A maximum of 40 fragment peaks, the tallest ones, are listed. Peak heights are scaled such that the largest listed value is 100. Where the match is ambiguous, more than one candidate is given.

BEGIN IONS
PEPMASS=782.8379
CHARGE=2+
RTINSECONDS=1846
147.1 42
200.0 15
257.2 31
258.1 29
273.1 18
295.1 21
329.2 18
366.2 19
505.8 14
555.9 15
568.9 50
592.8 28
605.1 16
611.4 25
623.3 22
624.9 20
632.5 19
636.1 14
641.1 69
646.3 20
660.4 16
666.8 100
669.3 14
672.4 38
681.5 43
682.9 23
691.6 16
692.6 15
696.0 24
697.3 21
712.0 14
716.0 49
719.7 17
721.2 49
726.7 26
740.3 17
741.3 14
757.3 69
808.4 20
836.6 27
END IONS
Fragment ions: {"147.1": "y1", "660.4": "y7", "757.3": "y8", "295.1": "b2", "366.2": "b3", "623.3": "b5", "808.4": "b7", "257.2": "y2-H2O", "329.2": "y3-NH3"}
Suggested sequence: MYAEQGQPADGAAQQ
Conf.: fairly high, 90%
Modified residues: none
Chemical formula: C64H97N19O25S
Calculated mass: 1563.6624 Da
Error: -0.7 ppm
Measured neutral mass: 1563.661 Da
Peptide ends: one end was not made by the enzyme
Stretches of unproven order: M1-Y2, E4-Q5, G6-Q7, A9-Q14

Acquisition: Peptides were produced with trypsin as the protease. The spectra come from Orbitrap Fusion, and fragmentation was by HCD. Low-resolution MS/MS; allow 0.5 m/z on fragment masses.